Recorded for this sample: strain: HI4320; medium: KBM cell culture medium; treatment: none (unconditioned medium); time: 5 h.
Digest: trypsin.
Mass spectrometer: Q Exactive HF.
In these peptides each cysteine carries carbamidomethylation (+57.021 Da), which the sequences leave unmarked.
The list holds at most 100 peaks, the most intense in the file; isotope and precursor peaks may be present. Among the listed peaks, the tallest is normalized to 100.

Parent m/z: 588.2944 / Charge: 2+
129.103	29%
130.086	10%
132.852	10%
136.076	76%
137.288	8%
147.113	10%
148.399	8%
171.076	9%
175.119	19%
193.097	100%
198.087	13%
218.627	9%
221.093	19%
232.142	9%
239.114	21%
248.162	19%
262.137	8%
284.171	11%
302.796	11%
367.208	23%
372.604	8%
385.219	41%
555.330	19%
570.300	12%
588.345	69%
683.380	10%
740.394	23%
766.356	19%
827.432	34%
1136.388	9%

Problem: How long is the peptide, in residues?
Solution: Its length is 12 residues.

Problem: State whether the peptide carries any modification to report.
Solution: None.

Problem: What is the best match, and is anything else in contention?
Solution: GYQSGGAAVHTK
Confidence: 99%

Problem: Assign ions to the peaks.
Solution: 147.113 y1 | 248.162 y2 | 385.219 y3 | 555.330 y5 | 683.380 y7 | 740.394 y8 | 827.432 y9 | 221.093 b2 | 129.103 y1-H2O | 130.086 y1-NH3 | 367.208 y3-H2O | 193.097 a2 | 239.114 int HT | 136.076 Imm-Y